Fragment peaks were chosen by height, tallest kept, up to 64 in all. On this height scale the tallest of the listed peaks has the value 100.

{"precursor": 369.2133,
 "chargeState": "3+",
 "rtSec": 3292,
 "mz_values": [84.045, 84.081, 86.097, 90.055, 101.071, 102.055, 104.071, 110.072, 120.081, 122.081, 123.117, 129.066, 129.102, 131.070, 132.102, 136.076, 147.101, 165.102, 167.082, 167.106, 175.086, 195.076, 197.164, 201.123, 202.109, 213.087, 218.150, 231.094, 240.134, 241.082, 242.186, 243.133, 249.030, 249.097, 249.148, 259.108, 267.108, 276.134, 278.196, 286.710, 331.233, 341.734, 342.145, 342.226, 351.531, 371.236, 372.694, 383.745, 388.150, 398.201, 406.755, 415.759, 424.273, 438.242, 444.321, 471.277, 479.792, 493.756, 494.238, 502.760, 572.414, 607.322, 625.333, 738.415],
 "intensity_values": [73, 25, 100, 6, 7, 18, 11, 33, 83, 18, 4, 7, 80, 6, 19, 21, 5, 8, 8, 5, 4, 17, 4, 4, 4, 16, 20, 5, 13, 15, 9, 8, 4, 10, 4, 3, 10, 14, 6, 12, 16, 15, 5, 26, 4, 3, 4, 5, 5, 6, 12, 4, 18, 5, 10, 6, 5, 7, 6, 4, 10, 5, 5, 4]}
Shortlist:
1. EEFQKILKA (confidence 99%)
Modifications: none
Formula: C51H84N12O15
Calculated mass: 1104.6179 Da
Precursor mass error: +0.1 ppm
Backbone bonds with an ion: 6 of 8
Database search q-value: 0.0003
Observed mass: 1104.618 Da
Order taken from the database: F3-Q4
Peak assignments: [(84.05, "imm(E-H2O)"), (84.08, "imm(K-NH3)"), (86.10, "imm(L/I)"), (90.06, "y1"), (101.07, "imm(Q)"), (102.06, "a1"), (120.08, "imm(F)"), (201.12, "y2-NH3"), (218.15, "y2"), (241.08, "b2-H2O"), (278.20, "y5-NH3++"), (286.71, "y5++"), (331.23, "y3"), (342.23, "y6-NH3++"), (388.15, "b3-H2O"), (415.76, "y7-NH3++"), (424.27, "y7++"), (444.32, "y4"), (479.79, "y8-H2O++"), (572.41, "y5")]

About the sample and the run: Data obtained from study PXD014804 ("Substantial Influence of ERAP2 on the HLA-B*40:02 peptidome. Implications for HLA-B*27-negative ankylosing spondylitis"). organism=Homo sapiens. Sample details: strain: HMy2.C1R transfected with HLA-B*40:02; material: B lymphoblastoid cells; extract: HLA class I-bound peptides (W6/32 immunoaffinity, acid elution). The samples were not digested with a protease. These are HCD spectra acquired on Q Exactive.